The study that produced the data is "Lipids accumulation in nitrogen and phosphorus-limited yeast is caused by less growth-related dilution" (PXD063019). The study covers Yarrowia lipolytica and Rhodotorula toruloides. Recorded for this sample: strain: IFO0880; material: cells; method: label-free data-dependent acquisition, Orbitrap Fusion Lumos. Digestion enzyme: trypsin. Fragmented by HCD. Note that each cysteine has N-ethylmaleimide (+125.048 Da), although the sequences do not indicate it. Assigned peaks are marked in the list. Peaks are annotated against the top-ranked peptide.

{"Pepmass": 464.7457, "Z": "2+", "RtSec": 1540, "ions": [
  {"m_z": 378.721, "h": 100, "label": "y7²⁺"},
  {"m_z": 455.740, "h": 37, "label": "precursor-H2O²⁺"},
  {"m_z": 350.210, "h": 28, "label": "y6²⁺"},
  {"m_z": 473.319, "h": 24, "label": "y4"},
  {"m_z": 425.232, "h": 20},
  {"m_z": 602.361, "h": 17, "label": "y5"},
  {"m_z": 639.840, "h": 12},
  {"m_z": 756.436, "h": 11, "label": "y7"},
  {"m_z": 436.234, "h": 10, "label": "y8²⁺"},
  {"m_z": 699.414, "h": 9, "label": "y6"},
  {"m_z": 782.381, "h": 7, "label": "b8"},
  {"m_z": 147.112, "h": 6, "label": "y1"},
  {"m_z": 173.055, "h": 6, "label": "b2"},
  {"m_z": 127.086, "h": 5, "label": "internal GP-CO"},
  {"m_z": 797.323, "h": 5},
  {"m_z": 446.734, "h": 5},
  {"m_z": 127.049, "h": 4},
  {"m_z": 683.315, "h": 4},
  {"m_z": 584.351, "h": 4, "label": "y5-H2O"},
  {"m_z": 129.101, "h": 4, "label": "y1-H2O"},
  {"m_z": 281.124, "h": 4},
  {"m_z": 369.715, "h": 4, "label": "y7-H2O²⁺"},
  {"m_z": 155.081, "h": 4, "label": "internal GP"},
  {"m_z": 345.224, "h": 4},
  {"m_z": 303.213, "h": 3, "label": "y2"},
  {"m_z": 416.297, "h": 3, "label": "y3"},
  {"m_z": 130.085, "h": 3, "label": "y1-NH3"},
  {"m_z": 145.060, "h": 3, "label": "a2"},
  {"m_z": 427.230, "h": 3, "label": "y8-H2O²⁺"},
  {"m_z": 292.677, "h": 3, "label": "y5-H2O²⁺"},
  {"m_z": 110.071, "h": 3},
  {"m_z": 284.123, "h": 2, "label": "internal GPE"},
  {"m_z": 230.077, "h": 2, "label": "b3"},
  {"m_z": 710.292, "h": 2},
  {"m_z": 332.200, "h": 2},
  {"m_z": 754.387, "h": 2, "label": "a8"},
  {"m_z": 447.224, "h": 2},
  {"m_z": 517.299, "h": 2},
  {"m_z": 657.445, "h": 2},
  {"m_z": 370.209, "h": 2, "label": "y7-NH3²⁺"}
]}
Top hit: GDGPEGLRK
Est. probability: 0.99
Mods: none; Monoisotopic mass: 927.4774 Da; Mass error: -0.6 ppm; Backbone bonds with an ion: 8 of 8; Measured neutral mass: 927.477 Da